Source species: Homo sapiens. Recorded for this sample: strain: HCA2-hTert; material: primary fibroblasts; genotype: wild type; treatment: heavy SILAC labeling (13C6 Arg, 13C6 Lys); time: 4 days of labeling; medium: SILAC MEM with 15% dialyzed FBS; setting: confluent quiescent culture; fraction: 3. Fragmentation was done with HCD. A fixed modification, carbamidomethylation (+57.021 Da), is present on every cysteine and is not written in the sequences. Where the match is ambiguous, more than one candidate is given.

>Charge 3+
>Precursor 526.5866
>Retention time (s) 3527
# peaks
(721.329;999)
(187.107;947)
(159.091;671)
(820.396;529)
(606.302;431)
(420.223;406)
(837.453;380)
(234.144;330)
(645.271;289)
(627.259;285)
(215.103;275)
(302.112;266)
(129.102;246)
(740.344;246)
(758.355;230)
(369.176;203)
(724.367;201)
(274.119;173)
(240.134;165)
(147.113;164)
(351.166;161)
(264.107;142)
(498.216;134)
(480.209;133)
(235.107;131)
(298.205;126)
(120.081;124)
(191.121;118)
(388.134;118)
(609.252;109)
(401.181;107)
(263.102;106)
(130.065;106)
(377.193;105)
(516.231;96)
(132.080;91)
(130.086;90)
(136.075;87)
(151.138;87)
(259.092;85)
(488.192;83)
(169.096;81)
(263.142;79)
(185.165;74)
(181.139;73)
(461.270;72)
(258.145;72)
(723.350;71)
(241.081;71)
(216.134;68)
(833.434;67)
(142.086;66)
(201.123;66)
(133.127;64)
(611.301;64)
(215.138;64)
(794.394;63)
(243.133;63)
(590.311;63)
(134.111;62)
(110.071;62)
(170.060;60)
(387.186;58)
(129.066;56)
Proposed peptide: EKEEEIVDWWSK
Chance of being right: 0.99
Calculated monoisotopic mass: 1576.7409 Da
Explained intensity: 70%
Measured neutral mass: 1576.738 Da
Identified fragments: 129.10 is y1-H2O, 130.09 is y1-NH3, 147.11 is y1, 159.09 is immonium W, 187.11 is internal-VD-CO, 215.10 is internal-VD, 215.14 is internal-EI-CO, 216.13 is y2-H2O, 234.14 is y2, 240.13 is b2-H2O, 241.08 is internal-EE-H2O, 243.13 is internal-EI, 258.15 is b2, 259.09 is internal-EE, 274.12 is internal-WS, 302.11 is internal-DW, 369.18 is b3-H2O, 387.19 is b3, 388.13 is internal-EEE, 401.18 is internal-VDW, 420.22 is y3, 488.19 is internal-DWW, 498.22 is b4-H2O, 516.23 is b4, 606.30 is y4, 627.26 is b5-H2O, 645.27 is b5, 721.33 is y5, 740.34 is b6-H2O, 758.36 is b6, 820.40 is y6